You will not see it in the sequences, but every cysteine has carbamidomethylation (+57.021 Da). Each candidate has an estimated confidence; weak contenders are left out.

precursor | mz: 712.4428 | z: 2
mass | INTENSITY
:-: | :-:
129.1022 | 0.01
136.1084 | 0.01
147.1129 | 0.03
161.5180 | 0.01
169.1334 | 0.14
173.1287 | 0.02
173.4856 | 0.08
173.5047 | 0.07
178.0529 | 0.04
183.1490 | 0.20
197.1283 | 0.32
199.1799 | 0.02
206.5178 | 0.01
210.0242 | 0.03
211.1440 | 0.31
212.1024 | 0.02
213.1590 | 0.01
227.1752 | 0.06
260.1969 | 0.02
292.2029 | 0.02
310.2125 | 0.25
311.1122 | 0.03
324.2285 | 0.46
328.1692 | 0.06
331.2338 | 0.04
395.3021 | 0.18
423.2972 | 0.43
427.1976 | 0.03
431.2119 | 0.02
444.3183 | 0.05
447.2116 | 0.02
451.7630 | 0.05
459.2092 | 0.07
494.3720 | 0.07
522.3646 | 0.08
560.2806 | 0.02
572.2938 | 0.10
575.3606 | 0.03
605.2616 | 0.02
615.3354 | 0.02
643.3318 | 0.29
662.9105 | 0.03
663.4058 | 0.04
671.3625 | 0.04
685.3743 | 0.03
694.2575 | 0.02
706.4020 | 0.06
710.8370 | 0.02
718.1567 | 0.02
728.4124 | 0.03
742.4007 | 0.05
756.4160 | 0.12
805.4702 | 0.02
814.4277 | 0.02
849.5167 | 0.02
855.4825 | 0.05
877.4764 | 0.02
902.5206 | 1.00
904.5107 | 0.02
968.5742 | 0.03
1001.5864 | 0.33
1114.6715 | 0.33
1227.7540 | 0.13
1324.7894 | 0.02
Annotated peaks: 147.11 y1 +K | 260.20 y2 +I | 331.23 y3 +A | 444.32 y4 +L | 575.36 y5 +M | 706.40 y6 +M | 805.47 y7 +V | 902.52 y8 +P | 451.76 y8^2+ | 1001.59 y9 +V | 1114.67 y10 +I | 1227.75 y11 +I | 662.91 y12^2+ +P | 197.13 b2 +VP | 310.21 b3 +I | 423.30 b4 +I | 522.36 b5 +V | 129.10 y1-H2O | 292.20 b3-H2O | 169.13 a2 | 395.30 a4 | 494.37 a5 | 183.15 int. PI-CO | 199.18 int. II-CO | 211.14 int. PI | 213.16 int. IV | 227.18 int. II | 324.23 int. PII | 328.17 int. PVM | 447.21 int. MMLA | 459.21 int. PVMM | 572.29 int. PVMML | 643.33 int. PVMMLA
First choice: VPIIVPVMMLAIK
Posterior probability: 0.99
Theoretical neutral mass: 1422.8706 Da
Backbone bonds with an ion: 12 of 12
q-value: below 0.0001
Organism: Mus musculus
Observed mass: 1422.871 Da

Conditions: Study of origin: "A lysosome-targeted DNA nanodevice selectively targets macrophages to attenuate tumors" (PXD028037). The sample is from Mus musculus. Cells lysed in 4% sodium deoxycholate, reduced with DTT, alkylated with iodoacetamide, trypsin digested overnight, SDC removed by TFA precipitation, desalted on Oasis HLB µElution plate; LC-MS/MS on Orbitrap Fusion Lumos. Digestion was done with trypsin. Spectra were acquired by HCD fragmentation; the instrument was Orbitrap Fusion Lumos.